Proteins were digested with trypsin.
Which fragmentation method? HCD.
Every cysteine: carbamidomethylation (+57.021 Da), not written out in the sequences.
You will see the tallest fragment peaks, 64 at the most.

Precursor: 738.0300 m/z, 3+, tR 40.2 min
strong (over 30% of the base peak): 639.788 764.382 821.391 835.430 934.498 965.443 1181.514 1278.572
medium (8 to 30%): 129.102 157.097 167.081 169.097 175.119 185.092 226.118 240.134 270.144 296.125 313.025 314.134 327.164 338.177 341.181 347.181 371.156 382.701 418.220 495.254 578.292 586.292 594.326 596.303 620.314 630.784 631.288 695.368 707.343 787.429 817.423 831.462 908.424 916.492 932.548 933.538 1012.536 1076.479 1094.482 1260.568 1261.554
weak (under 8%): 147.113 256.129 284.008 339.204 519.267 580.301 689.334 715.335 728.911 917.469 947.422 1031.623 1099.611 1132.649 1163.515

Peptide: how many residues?
Length: 24 residues.

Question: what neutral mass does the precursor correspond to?
A neutral mass of 2211.068 Da follows from (m/z − 1.00728) × 3.

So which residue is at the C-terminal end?
R, arginine.

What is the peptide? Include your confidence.
TPAAPASPAAVPSEGSGGSTTGWR (90%)

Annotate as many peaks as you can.
175.119: y(1)
418.220: y(3)
519.267: y(4)
620.314: y(5)
707.343: y(6)
821.391: y(8)
908.424: y(9)
965.443: y(10)
1094.482: y(11)
1181.514: y(12)
1278.572: y(13)
639.788: y(13)²⁺
270.144: b(3)
341.181: b(4)
596.303: b(7)
835.430: b(10)
934.498: b(11)
1076.479: y(11)-H2O
1163.515: y(12)-H2O
1260.568: y(13)-H2O
1261.554: y(13)-NH3
630.784: y(13)-H2O²⁺
578.292: b(7)-H2O
817.423: b(10)-H2O
916.492: b(11)-H2O
157.097: int. SP-CO
167.081: int. SP-H2O
169.097: int. PA
185.092: int. SP
240.134: int. PAA
256.129: int. PAS
296.125: int. PSE-H2O
314.134: int. PSE
327.164: int. APAS
339.204: int. PAAV
371.156: int. PSEG
495.254: int. PAAPAS
631.288: y(13)-H2O²⁺ iso1

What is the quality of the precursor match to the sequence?
Since the calculated m/z is 738.0258, the error works out to +5.7 ppm.

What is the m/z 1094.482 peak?
m/z 1094.482 corresponds to y(11), i.e. the last 11 residues (EGSGGSTTGWR), charge 1+.

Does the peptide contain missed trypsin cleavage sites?
Zero missed sites.

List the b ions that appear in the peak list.
b3, b4, b7, b10 and b11.